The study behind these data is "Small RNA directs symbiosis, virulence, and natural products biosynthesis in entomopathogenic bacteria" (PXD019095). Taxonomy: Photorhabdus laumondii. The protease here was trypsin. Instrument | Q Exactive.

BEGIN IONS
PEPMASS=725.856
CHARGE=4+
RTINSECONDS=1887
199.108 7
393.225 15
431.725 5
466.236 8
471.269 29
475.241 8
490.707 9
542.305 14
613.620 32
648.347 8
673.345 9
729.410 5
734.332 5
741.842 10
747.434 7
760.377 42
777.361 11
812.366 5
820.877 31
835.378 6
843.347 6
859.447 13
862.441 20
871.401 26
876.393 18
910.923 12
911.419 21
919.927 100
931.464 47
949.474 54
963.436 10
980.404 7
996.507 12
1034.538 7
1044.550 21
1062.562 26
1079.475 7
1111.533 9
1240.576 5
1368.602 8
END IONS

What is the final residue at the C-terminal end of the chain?
Arginine, symbol R.

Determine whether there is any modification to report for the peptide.
Modifications to report: none.

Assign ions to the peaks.
471.269 y_5, 542.305 y_6, 673.345 y_7, 760.377 y_8, 859.447 y_9, 996.507 y_10, 1111.533 y_11, 1240.576 y_12, 741.842 y_14++, 777.361 y_15++, 820.877 y_16++, 871.401 y_17++, 919.927 y_18++, 613.620 y_18+++, 393.225 b_4, 648.347 b_7, 862.441 b_9, 431.725 b_9++, 949.474 b_10, 475.241 b_10++, 1062.562 b_11, 812.366 y_16-NH3++, 910.923 y_18-H2O++, 911.419 y_18-NH3++, 729.410 b_8-H2O, 931.464 b_10-H2O, 466.236 b_10-H2O++, 1044.550 b_11-H2O, 199.108 internal PT

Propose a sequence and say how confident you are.
ALAHPASVDSLPTSANQEDHVSMAPAAGR
Probability: 99%

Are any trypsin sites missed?
None.

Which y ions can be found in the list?
y5, y6, y7, y8, y9, y10, y11, y12, y14, y15, y16, y17 and y18.

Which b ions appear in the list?
b4, b7, b9, b10 and b11.